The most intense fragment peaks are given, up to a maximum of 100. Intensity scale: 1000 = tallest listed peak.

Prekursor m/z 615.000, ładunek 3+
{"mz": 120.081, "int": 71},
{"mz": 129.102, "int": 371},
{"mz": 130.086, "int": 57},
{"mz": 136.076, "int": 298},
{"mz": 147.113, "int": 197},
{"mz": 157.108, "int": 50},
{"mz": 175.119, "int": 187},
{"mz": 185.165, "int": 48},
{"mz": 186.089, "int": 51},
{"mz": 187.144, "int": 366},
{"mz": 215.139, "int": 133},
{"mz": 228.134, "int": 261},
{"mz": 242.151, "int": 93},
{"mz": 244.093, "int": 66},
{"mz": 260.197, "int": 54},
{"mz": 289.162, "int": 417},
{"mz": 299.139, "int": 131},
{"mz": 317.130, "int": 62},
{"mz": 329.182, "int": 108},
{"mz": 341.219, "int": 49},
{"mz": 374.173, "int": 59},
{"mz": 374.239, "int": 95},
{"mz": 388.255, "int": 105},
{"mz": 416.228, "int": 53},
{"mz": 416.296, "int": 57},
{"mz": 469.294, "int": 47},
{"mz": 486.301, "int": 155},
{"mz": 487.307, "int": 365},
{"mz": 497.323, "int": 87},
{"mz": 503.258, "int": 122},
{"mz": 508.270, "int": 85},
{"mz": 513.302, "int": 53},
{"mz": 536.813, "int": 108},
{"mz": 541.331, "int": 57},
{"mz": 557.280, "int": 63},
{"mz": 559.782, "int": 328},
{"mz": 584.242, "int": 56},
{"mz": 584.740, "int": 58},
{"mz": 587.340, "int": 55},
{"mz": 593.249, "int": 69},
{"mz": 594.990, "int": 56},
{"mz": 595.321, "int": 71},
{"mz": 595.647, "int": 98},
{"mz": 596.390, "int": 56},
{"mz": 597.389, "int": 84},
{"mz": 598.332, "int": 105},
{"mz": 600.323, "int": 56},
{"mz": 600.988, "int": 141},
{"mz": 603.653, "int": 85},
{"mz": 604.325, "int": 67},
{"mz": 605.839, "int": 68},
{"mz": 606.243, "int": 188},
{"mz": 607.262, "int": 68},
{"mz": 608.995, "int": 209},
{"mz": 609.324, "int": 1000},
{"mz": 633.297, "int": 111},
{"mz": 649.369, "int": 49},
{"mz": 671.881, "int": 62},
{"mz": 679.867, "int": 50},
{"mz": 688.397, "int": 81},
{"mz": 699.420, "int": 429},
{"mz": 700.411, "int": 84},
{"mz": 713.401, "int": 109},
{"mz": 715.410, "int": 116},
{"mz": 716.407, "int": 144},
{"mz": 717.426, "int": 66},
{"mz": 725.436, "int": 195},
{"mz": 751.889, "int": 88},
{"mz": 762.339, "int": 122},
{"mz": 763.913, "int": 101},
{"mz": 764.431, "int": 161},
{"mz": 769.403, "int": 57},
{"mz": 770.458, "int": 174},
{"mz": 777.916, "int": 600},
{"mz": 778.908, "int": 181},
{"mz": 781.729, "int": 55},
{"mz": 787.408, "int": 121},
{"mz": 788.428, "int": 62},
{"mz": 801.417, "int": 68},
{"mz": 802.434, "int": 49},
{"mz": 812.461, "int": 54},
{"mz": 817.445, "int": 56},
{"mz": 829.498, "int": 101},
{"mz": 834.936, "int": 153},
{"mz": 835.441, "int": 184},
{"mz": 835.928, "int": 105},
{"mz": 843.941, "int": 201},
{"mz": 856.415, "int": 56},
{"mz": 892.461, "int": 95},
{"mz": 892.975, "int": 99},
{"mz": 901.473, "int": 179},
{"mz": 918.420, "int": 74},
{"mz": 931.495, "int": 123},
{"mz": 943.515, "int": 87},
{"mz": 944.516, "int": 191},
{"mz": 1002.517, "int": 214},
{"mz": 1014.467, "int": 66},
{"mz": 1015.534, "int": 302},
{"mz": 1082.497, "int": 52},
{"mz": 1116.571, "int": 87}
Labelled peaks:
  175.119 y1
  289.162 y2
  633.297 y5
  762.339 y6
  559.782 y9 2+
  787.408 y13 2+
  843.941 y14 2+
  497.323 b4
  596.390 b5
  725.436 b6
  812.461 b7
  541.331 b9 2+
  605.839 b10 2+
  649.369 b11 2+
  713.401 b12 2+
  777.916 b13 2+
  834.936 b14 2+
  157.108 y1-H2O
  835.441 y14-NH3 2+
  769.403 b13-NH3 2+
  608.995 prec-H2O 3+
  609.324 prec-NH3 3+
  341.219 internal LQV
Best hit: RLQVVESLRESQENR
Est. probability: 99%
Alternatives: nothing close
Molecular formula: C75H131N27O27 | Theoretical neutral mass: 1841.9708 Da | Source protein: DNA-directed RNA polymerase subunit beta' (rpoC, F0RA29) | Protein positions: 233-247 | Organism: Cellulophaga lytica | Order not shown by the fragments: Q3-V4, L8-R9

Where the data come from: Organisms in this study: Cellulophaga lytica and Pseudosulfitobacter pseudonitzschiae. Sample conditions: material: cells from agar colonies; medium: RMAR agar (1.2% agar). The digestion used trypsin. Tandem mass spectra were obtained on Orbitrap Exploris 480 by means of HCD fragmentation.